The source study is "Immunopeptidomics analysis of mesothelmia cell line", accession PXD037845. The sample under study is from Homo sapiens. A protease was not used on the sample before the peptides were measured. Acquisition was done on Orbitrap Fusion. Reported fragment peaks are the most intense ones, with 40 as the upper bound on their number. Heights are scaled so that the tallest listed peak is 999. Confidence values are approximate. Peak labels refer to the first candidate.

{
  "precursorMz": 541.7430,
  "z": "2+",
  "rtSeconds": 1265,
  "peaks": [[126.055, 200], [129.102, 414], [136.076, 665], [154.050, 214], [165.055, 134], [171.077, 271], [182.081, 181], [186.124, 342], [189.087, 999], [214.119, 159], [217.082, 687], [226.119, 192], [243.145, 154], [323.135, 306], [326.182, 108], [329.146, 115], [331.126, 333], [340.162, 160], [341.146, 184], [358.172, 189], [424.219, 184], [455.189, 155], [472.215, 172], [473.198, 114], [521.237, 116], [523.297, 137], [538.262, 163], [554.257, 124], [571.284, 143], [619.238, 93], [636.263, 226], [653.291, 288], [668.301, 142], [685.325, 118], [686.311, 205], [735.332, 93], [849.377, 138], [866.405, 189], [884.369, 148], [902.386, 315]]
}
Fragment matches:
imm. Y	136.076
y1	182.081
NV-28 internal	186.124
a2	189.087
NV internal	214.119
b2	217.082
NK internal	243.145
NVD internal	329.146
b3	331.126
DNK internal	358.172
y3	424.219
DNKN internal	472.215
y4-17	521.237
y4	538.262
y5-17	636.263
y5	653.291
y6-17	735.332
y7-17	849.377
y7	866.405
b8-17	884.369
Assignment: SENVDNKNY
Confidence in the match: confident
Molecular formula: C44H67N13O19
Precursor error: +3.5 ppm
Matched intensity: 60%
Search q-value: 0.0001
Source protein: Low-density lipoprotein receptor-related protein 2 (LRP2, P98164)
Protein's organism: Homo sapiens